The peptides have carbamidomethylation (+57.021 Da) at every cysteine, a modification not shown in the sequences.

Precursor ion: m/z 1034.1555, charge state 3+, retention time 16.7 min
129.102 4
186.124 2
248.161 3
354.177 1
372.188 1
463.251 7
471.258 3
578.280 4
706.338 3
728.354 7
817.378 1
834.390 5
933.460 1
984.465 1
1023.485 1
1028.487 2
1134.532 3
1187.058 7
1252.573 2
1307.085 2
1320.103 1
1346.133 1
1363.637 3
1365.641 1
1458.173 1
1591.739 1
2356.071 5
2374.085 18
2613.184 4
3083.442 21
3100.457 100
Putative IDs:
* GKGEVQEPNQANKETQNNSNVQQDSQTK (prob. 0.90)
Molecular formula: C123H202N42O52
Share of listed intensity explained: 79%
Bond coverage: 13 of 27
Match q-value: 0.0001
Source protein: Merozoite surface protein 2 (MSP2, P50498)
Position in protein: 133-160
Measured neutral mass: 3099.445 Da
Order not shown by the fragments: G1-K2, G3-E4, Q6-E7, P8-N12, K13-E14, T15-N18, S19-N20, S25-Q26, T27-K28
Annotated peaks: y1-H2O 129.102, b2 186.124, y2 248.161, b4-H2O 354.177, b4 372.188, y4 463.251, b5 471.258, y5 578.280, y6 706.338, b7 728.354, y7-NH3 817.378, y7 834.390, y8 933.460, parent-NH3+++ 1028.487, y10 1134.532, y21++ 1187.058, b12 1252.573, y23-NH3++ 1307.085, b13-NH3 1363.637, y26++ 1458.173, y14 1591.739, y21-NH3 2356.071, y23-NH3 2613.184, parent 3100.457

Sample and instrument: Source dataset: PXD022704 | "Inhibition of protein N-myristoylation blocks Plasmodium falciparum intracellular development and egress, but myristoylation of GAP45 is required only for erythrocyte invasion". The material is from Plasmodium falciparum 3D7. The study tests how inhibiting N-myristoyltransferase with IMP-1002 during schizogony affects protein myristoylation in synchronized blood-stage Plasmodium falciparum. Parasites were metabolically labelled with the myristic acid analogue YnMyr for 11 hours (34 to 45 hours post-invasion) in the presence of IMP-1002 or DMSO. Labelled proteins were click-tagged, enriched on neutravidin and quantified label-free, with 3 biological replicates each injected 3 times. Conditions of this sample: strain: 3D7; material: schizont-stage parasites (saponin-lysed infected erythrocytes); treatment: vehicle (DMSO); time: 11 hours labelling, 34 to 45 hours post-invasion; medium: RPMI 1640 with Albumax II; extract: YnMyr-labelled proteins, neutravidin enriched. Peptides were generated by digestion with trypsin. Instrument | Q Exactive.